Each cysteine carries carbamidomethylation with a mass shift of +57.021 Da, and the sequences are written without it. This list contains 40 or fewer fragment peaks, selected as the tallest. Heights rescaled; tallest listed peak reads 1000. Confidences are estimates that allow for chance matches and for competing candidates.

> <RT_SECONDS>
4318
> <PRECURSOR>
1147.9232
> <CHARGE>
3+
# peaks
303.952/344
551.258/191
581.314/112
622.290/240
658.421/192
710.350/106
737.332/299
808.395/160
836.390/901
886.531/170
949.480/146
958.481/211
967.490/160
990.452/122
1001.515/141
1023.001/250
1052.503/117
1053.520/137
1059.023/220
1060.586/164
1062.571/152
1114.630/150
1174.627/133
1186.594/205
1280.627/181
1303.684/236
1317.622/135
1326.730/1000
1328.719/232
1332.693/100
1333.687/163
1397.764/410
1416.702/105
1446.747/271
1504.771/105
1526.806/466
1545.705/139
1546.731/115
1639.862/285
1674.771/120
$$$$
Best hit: AGVGEHADVPGPVMVEEKLEAPDIDLDLELRK [almost certain]
Modifications: none
Formula: C150H245N39O51S
Calculated mass: 3440.7497 Da
Precursor mass error: -0.6 ppm
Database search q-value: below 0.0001
Observed mass: 3440.748 Da
Residues the ladder does not order: A1-H6, P10-G11, P12-V13, P22-D23, I24-D25, L26-D27, L28-K32
Assignments: 551.258 is b6 | 581.314 is internal-PGPVMV | 622.290 is b7 | 658.421 is y5 | 737.332 is b8 | 808.395 is a9 | 836.390 is b9 | 886.531 is y7 | 949.480 is b19-H2O^2 | 958.481 is b19^2 | 990.452 is b11 | 1023.001 is b20^2 | 1114.630 is y9 | 1186.594 is b13 | 1303.684 is y23^2 | 1317.622 is b14 | 1326.730 is y11 | 1397.764 is y12 | 1416.702 is b15 | 1526.806 is y13 | 1639.862 is y14 | 1674.771 is b17

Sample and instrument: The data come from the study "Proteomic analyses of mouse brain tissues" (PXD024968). Sample from Mus musculus. Digest: trypsin. Acquisition: HCD on Q Exactive HF.